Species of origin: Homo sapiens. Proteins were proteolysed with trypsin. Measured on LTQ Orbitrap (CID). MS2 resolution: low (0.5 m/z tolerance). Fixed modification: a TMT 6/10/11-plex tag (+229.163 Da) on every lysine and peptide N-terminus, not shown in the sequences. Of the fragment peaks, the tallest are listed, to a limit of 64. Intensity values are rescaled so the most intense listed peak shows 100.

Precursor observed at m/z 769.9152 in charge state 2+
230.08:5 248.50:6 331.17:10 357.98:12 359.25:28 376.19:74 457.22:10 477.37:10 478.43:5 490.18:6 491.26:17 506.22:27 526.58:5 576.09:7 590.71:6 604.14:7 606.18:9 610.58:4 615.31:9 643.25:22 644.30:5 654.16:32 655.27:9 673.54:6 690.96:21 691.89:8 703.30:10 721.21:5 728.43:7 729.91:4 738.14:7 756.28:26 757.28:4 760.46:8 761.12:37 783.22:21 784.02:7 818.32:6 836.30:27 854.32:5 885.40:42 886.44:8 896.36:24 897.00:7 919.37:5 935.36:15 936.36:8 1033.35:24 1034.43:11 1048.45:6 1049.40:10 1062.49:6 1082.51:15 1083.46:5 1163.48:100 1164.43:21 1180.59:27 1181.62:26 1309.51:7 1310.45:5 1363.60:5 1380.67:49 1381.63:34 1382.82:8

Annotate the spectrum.
331.17 [a1], 359.25 [b1 or y1-NH3], 376.19 [y1], 491.26 [y2], 506.22 [b2], 590.71 [y7(2+)], 615.31 [a3], 643.25 [b3], 644.30 [b3+i], 654.16 [y3], 655.27 [y3+i], 728.43 [a4], 756.28 [b4], 757.28 [b4+i], 761.12 [prec-H2O(2+)], 783.22 [y4], 784.02 [y4+i], 885.40 [b5], 886.44 [b5+i], 896.36 [y5], 1033.35 [y6], 1034.43 [y6+i], 1048.45 [b6], 1163.48 [b7], 1164.43 [b7+i], 1180.59 [y7]

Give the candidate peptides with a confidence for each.
EFHLEYDK, probability 0.99

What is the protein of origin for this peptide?
CCR4-NOT transcription complex subunit 2 (CNOT2, Q9NZN8), residues 513 to 520.

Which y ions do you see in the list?
y1, y2, y3, y4, y5, y6 and y7.